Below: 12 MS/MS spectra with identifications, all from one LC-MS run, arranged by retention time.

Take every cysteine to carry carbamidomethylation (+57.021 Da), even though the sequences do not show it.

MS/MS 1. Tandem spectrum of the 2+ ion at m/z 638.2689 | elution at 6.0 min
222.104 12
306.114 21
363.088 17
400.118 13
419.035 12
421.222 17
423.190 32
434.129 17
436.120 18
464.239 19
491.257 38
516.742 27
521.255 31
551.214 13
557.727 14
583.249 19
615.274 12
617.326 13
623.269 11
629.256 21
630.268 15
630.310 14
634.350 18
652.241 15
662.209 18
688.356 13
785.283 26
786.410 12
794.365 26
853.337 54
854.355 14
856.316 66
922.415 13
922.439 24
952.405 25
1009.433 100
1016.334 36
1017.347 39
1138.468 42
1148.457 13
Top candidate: HEGVSCDACLK
How sure: 0.99
Bonds covered: 7 of 10 | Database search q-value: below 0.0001
Peak annotations: b3-H2O at 306.114, int. SCD at 363.088, b4 at 423.190, int. SCDA at 434.129, y4 at 491.257, prec-H2O 2+ at 629.256, b6-H2O at 652.241, b7 at 785.283, y7 at 853.337, b8 at 856.316, y8 at 952.405, y9 at 1009.433, b9 at 1016.334, b9 iso1 at 1017.347, y10 at 1138.468

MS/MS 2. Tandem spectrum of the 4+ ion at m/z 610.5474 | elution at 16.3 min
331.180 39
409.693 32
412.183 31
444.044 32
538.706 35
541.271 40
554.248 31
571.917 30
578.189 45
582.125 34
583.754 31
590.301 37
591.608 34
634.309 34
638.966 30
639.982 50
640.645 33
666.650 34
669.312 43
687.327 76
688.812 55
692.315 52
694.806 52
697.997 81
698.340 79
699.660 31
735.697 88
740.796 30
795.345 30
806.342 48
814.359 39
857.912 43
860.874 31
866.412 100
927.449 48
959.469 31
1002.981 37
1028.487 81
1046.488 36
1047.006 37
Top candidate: SFISSSVHQTSLHNSDTEHVVK
How sure: 0.90
Bonds covered: 6 of 21 | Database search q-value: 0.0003
Peak annotations: y17 3+ at 639.982, y19 3+ at 697.997, y20 3+ at 735.697, y15-NH3 2+ at 857.912, y15 2+ at 866.412, y17 2+ at 959.469, y18 2+ at 1002.981, y9 at 1028.487, y19 2+ at 1046.488

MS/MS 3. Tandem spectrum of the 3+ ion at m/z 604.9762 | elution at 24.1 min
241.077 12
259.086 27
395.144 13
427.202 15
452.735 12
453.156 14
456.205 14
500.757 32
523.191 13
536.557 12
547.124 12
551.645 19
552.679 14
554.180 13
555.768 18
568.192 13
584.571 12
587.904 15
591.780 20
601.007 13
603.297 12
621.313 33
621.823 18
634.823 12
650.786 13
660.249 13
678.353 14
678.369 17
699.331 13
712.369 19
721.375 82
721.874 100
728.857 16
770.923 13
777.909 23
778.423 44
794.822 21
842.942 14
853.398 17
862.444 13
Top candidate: EEISLLEHEKESELK
How sure: 0.90
Bonds covered: 4 of 14 | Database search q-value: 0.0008
Peak annotations: b2-H2O at 241.077, y9-H2O 2+ at 555.768, y10 2+ at 621.313, y12-H2O 2+ at 712.369, y12 2+ at 721.375, y12 2+ iso1 at 721.874, y13 2+ at 777.909, y7 at 862.444

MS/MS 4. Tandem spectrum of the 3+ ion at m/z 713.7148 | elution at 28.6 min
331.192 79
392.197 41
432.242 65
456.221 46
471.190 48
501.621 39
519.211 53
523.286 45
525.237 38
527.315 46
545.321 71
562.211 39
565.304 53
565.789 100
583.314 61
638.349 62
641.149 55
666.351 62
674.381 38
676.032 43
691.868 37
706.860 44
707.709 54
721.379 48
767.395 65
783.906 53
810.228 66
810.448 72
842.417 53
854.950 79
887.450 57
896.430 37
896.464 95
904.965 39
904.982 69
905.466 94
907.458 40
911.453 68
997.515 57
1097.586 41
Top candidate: DRPITASTSLSLSHQLTPSK
How sure: 0.90
Bonds covered: 8 of 19 | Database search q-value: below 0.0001
Peak annotations: y3 at 331.192, y4 at 432.242, b9-H2O 2+ at 456.221, y5-H2O at 527.315, y5 at 545.321, b11 2+ at 565.304, b5 at 583.314, prec-H2O 3+ at 707.709, y7 at 810.448, b8 at 842.417, b17-NH3 2+ at 896.464, b17 2+ at 904.982, b9-H2O at 911.453, y10 at 1097.586

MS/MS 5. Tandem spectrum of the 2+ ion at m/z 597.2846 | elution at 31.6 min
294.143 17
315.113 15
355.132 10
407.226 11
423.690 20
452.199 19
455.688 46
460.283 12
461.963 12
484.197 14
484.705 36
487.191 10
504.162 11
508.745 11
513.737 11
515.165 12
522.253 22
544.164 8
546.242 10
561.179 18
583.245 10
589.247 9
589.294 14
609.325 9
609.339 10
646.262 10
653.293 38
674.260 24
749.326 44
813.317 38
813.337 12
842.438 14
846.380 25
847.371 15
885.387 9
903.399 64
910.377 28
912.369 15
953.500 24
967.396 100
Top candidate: LLGPCMDIM[Oxidation]K
How sure: 0.99
Bonds covered: 7 of 9 | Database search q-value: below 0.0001
Peak annotations: y2 at 294.143, y3 at 407.226, y7-CH4SO 2+ at 423.690, y8-CH4SO 2+ at 452.199, y7 2+ at 455.688, y8 2+ at 484.197, y4 at 522.253, y5-CH4SO at 589.294, y5 at 653.293, y6-CH4SO at 749.326, y6 at 813.337, y7-CH4SO at 846.380, y8-CH4SO at 903.399, y7 at 910.377, y8 at 967.396

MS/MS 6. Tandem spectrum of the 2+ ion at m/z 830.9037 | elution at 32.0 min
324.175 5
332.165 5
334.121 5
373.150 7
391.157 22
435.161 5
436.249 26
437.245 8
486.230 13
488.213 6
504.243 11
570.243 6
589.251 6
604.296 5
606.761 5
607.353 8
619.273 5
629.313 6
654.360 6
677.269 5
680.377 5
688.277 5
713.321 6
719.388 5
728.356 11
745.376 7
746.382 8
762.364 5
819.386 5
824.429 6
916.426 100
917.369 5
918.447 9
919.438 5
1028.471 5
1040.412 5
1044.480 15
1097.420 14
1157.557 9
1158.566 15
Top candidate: ENFILQPGNTEEAAK
How sure: 0.90
Bonds covered: 6 of 14 | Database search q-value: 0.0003
Peak annotations: b3-H2O at 373.150, b3 at 391.157, b4-H2O at 486.230, b4 at 504.243, b6-NH3 at 728.356, b6 at 745.376, y7 at 762.364, y8 at 819.386, b7-H2O at 824.429, y9 at 916.426, y10 at 1044.480, y11 at 1157.557

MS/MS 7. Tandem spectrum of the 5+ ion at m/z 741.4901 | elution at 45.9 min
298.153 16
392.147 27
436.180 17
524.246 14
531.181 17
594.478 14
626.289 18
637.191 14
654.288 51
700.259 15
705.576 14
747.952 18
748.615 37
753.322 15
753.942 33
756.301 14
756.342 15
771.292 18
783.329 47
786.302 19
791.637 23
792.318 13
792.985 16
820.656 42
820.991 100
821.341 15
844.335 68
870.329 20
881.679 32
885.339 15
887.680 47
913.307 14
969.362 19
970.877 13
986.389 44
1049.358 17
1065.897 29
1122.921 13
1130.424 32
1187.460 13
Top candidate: FLMDFETCEASIECSGHGICNNFNHCHCEK
How sure: 0.90
Bonds covered: 9 of 29 | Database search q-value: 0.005
Peak annotations: y3 at 436.180, a5 at 626.289, b5 at 654.288, y18 3+ at 753.942, b6 at 783.329, y19 3+ at 791.637, y20 3+ at 820.656, y20 3+ iso1 at 820.991, y21 3+ at 844.335, y6 at 870.329, y17 2+ at 1065.897, y18 2+ at 1130.424

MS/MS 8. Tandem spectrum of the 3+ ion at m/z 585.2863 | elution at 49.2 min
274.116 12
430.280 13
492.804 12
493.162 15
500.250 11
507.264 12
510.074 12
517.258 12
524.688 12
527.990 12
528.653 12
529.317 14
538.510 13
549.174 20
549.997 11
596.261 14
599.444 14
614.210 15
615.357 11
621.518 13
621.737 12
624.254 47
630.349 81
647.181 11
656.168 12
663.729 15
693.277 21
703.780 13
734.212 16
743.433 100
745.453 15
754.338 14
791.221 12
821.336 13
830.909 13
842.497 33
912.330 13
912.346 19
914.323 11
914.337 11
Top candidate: EHEDLCQVLLENVR
How sure: 0.90
Bonds covered: 4 of 13 | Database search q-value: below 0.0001
Peak annotations: int. LC at 274.116, b4-H2O at 493.162, a5 at 596.261, b5 at 624.254, y5 at 630.349, y6 at 743.433, y7 at 842.497, b7 at 912.346

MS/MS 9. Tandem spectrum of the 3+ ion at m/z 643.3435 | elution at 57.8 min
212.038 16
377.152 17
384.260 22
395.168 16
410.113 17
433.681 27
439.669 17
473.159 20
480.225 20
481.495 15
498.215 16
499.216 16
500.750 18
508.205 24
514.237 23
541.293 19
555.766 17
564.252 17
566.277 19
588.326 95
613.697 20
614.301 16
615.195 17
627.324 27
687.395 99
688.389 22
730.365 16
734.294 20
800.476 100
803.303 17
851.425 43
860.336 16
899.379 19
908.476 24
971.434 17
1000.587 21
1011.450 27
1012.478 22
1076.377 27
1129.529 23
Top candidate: LLCEHQFTVIVAELQK
How sure: 0.90
Bonds covered: 5 of 15 | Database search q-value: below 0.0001
Peak annotations: int. HQFT at 514.237, b9-H2O 2+ at 555.766, y5 at 588.326, y6 at 687.395, y7 at 800.476, y14 2+ at 851.425, y9 at 1000.587, b8-H2O at 1011.450

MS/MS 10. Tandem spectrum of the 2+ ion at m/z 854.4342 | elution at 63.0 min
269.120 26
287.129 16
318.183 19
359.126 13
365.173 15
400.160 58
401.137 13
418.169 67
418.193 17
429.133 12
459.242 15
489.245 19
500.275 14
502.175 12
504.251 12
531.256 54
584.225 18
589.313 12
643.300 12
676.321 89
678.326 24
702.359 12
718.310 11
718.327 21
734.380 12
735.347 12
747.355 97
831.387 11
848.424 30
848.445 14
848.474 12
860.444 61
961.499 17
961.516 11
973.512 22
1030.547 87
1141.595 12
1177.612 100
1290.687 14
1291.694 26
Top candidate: NATMIFGILASNNDVK
How sure: 0.90
Bonds covered: 8 of 15 | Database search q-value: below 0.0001
Peak annotations: b3-H2O at 269.120, b3 at 287.129, b4-H2O at 400.160, b4 at 418.169, b5 at 531.256, y11 2+ at 589.313, y6 at 676.321, b6 at 678.326, y13-H2O 2+ at 702.359, b7-NH3 at 718.327, b7 at 735.347, y7 at 747.355, b8-NH3 at 831.387, b8 at 848.424, y8 at 860.444, b9 at 961.516, y9 at 973.512, y10 at 1030.547, y11 at 1177.612, y12 at 1290.687

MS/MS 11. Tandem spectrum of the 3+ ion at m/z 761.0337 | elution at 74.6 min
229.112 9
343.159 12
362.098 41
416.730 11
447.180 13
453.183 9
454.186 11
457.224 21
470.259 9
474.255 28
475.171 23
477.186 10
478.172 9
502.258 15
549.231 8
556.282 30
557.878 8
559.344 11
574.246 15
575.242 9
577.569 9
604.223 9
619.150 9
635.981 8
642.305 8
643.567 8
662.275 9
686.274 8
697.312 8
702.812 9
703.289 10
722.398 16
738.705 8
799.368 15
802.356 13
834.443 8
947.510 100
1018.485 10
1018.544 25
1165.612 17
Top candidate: DMDLVEVNEAFAPQYLAVEK
How sure: 0.90
Bonds covered: 9 of 19 | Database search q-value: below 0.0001
Peak annotations: int. EVN at 343.159, b3 at 362.098, y7-H2O 2+ at 416.730, int. DLVE at 457.224, y8 2+ at 474.255, int. PQYL at 502.258, y5 at 559.344, b5 at 574.246, b6 at 703.289, y6 at 722.398, b7 at 802.356, y8 at 947.510, y9 at 1018.544, y10 at 1165.612

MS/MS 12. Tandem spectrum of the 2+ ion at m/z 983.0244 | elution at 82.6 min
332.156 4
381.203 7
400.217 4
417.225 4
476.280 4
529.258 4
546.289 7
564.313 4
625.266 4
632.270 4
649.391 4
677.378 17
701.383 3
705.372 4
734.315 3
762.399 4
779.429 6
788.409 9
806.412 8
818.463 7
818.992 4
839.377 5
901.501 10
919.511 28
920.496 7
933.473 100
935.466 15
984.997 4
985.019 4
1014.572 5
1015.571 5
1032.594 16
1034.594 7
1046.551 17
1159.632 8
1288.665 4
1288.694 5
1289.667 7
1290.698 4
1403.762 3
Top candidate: TLTTFIELLPLCSSTLR
How sure: 0.90
Bonds covered: 7 of 16 | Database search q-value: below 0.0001
Peak annotations: b4 at 417.225, y4 at 476.280, b5-H2O at 546.289, b5 at 564.313, a6 at 649.391, b6 at 677.378, y12 2+ at 701.383, b7-H2O at 788.409, b7 at 806.412, b8-H2O at 901.501, b8 at 919.511, y8 at 933.473, b9-H2O at 1014.572, b9-H2O iso1 at 1015.571, b9 at 1032.594, y9 at 1046.551, y10 at 1159.632, y11 at 1288.694

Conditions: The sample: organism: Macaca fascicularis; material: sperm. enzyme=trypsin. Measurements were performed with timsTOF Pro as the instrument.